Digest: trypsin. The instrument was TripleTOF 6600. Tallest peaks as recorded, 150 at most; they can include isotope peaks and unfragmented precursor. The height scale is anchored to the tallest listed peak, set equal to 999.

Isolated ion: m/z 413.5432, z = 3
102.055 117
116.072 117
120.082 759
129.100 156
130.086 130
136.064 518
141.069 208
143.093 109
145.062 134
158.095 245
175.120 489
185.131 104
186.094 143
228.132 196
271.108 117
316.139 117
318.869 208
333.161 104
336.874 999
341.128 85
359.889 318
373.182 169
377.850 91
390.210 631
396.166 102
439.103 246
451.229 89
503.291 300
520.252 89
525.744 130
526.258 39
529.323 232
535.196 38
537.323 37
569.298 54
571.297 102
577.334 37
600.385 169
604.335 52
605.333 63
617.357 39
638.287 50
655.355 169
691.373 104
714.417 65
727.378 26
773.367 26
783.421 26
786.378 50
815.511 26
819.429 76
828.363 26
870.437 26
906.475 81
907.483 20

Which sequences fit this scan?
NAFSGASTLSQR
Conf.: 99%

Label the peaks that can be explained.
175.120 y1+ +R, 390.210 y3+ +SQ, 503.291 y4+ +L, 604.335 y5+ +T, 691.373 y6+ +S, 819.429 y8+ +GA, 906.475 y9+ +S, 333.161 b3+ +NAF, 373.182 y3-NH3+, 158.095 a2+, 120.082 imm F, 907.483 y9+ iso1

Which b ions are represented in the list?
b3.

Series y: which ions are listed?
y1, y3, y4, y5, y6, y8 and y9.

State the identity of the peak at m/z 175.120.
The signal at m/z 175.120 corresponds to y1+, namely the last residue (R), charge 1+.

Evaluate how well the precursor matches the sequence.
The calculated m/z equals 413.5423; accordingly, the error equals +2.1 ppm.